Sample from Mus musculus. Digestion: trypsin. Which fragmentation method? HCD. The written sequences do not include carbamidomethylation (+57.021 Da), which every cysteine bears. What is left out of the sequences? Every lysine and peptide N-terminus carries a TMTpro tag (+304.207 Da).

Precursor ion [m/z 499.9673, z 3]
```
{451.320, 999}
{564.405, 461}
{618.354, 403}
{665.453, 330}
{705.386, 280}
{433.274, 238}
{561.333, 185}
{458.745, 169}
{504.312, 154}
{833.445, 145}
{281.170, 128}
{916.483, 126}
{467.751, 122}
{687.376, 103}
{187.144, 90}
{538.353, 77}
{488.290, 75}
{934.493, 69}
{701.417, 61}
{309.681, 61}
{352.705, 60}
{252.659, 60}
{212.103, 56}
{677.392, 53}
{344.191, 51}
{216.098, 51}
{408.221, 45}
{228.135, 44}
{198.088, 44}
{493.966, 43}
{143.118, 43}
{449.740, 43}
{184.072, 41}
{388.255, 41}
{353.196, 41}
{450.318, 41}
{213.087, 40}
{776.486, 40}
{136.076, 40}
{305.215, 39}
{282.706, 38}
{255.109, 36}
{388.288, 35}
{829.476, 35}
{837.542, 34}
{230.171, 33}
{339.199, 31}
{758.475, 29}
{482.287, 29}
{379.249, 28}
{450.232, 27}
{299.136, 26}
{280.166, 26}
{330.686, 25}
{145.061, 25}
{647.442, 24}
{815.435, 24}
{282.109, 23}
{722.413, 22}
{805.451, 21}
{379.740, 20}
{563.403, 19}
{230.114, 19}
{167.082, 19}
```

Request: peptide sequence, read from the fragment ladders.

The 3+ precursor at m/z 499.9673 corresponds to a neutral mass of 1496.880 Da.

Reading the y ions from the C-terminus, with water plus a proton (19.018) as the start:
y1 451.320: +432.302 = K(+304.21)
y2 564.405: +113.085 = L/I
y3 665.453: +101.048 = T
Step from the last y ion to MH+: 832.43 = an open gap

b series from the N-terminal end, starting value H+ (1.007):
b1 433.274: +432.267 = Q with the terminal +304.21
b2 504.312: +71.038 = A
b3 561.333: +57.021 = G
b4 618.354: +57.021 = G
b5 705.386: +87.032 = S
b6 833.445: +128.059 = Q
b7 934.493: +101.048 = T
Last b ion to whole peptide (MH+, less water): 545.38 = tentatively K(+304.21) + L/I, order unknown

The peptide assignment is QAGGSQTLK, for which the calculated mass is 1496.881 Da. Caveat: nothing in these steps tells L from I.

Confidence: secure
Fragment ions: y1 at 451.320, y2 at 564.405, y2^2+ at 282.706, y3 at 665.453, b1 at 433.274, b2 at 504.312, b3 at 561.333, b4 at 618.354, b5 at 705.386, b6 at 833.445, b7 at 934.493, y3-H2O at 647.442, y4-NH3 at 776.486, y4-H2O^2+ at 388.255, b5-H2O at 687.376, b6-H2O at 815.435, b7-H2O at 916.483, a5 at 677.392, a6 at 805.451, precursor-H2O^3+ at 493.966, int GS at 145.061, int SQ-H2O at 198.088, int QT-H2O at 212.103, int SQ at 216.098, int QT at 230.114, intact tag at 305.215